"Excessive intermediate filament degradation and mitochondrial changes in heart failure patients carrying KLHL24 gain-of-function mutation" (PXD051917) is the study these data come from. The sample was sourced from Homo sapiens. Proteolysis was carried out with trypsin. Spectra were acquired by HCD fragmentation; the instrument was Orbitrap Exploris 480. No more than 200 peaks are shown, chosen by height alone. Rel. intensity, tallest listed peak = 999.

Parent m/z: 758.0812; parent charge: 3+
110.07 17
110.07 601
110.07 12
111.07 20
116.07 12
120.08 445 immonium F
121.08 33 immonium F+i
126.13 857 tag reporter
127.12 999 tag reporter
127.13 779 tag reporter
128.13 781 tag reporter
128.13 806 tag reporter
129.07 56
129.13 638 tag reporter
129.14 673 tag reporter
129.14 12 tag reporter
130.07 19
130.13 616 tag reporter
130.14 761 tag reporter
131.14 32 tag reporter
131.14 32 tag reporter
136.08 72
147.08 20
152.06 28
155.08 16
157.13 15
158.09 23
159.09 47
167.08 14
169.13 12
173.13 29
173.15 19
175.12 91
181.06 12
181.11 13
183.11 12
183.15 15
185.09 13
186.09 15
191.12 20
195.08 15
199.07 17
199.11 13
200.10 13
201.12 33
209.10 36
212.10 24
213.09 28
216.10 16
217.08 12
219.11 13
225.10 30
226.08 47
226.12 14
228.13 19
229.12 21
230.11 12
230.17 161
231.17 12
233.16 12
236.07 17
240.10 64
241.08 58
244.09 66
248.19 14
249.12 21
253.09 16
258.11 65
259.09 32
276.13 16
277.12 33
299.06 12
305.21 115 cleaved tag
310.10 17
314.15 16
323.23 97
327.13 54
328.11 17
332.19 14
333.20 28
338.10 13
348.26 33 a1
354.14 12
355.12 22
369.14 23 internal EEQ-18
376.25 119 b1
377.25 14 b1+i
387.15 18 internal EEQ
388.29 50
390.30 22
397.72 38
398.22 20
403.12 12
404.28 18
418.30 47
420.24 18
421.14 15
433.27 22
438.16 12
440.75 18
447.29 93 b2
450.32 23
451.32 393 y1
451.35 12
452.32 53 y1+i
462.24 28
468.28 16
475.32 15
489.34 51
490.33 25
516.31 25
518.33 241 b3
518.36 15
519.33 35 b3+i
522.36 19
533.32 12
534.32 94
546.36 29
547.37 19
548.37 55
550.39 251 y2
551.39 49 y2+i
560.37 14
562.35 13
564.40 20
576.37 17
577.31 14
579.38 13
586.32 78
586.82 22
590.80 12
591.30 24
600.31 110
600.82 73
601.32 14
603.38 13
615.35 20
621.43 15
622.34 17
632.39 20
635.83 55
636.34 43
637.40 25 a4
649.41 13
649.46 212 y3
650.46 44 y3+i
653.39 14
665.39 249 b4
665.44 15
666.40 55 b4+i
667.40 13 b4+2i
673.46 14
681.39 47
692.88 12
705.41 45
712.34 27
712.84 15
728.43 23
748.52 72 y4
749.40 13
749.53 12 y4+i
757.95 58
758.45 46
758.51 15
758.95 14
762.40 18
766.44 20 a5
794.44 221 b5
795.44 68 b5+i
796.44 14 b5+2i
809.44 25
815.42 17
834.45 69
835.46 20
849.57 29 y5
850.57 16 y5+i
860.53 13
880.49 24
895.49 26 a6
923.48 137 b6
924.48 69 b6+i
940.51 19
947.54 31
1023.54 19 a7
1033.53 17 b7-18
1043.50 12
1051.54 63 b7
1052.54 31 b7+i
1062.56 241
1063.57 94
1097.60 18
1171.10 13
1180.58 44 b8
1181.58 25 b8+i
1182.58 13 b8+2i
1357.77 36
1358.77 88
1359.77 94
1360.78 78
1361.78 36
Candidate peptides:
1. [+304.2071]-AAAFEEQENETVVVK[+304.2071] [99%]
Modified residues: a TMTpro tag on the N-terminus and a TMTpro tag on K15
Molecular formula: C88[13C]14H164N20[15N]4O33
Theoretical neutral mass: 2271.2244 Da
Intensity explained: 67%
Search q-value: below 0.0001
Protein match: Talin-1 (TLN1, Q9Y490)
Location: 2477-2491
Protein's organism: Homo sapiens
Precursor neutral mass: 2271.222 Da